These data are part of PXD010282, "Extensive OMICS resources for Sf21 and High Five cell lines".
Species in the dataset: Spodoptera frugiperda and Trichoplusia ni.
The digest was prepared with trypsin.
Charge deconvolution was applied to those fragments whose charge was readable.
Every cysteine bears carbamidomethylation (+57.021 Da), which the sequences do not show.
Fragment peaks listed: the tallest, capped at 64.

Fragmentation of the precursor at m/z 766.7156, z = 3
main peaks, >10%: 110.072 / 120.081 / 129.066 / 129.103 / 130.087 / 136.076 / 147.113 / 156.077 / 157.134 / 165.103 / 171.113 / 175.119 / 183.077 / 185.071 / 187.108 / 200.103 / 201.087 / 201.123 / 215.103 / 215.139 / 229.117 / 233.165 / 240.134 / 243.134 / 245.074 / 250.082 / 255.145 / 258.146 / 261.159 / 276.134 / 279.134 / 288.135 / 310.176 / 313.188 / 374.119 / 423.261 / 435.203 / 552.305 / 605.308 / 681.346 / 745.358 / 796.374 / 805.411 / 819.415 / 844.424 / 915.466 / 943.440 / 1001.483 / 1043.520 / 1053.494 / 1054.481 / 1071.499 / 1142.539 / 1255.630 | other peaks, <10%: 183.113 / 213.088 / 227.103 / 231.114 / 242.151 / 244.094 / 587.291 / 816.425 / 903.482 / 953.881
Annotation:
147.113 → y1+
310.176 → y2+
423.261 → y3+
552.305 → y4+
681.346 → y5+
796.374 → y6+
943.440 → y7+
1071.499 → y8+
1142.539 → y9+
1255.630 → y10+
258.146 → b2+
745.358 → b6+
844.424 → b7+
915.466 → b8+
1043.520 → b9+
129.103 → y1-H2O+
130.087 → y1-NH3+
1053.494 → y8-H2O+
1054.481 → y8-NH3+
240.134 → b2-H2O+
816.425 → a7+
171.113 → int VA
200.103 → int AQ
201.123 → int EV-CO
215.139 → int EL-CO
229.117 → int EV
242.151 → int QL
243.134 → int EL
276.134 → int QF
313.188 → int AQL
374.119 → int DEE
120.081 → imm(F)
136.076 → imm(Y)
Call: KEVMQEVAQLAQFDEELYK
Posterior probability: 99%
Lower-ranked matches: none
Modified residues: none
Calculated mass: 2297.1249 Da
Error: +0.0 ppm
Intensity explained: 65%
Bond coverage: 14 of 18
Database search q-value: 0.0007
Neutral mass: 2297.125 Da
Residues the ladder does not order: K1-E2, V3-E6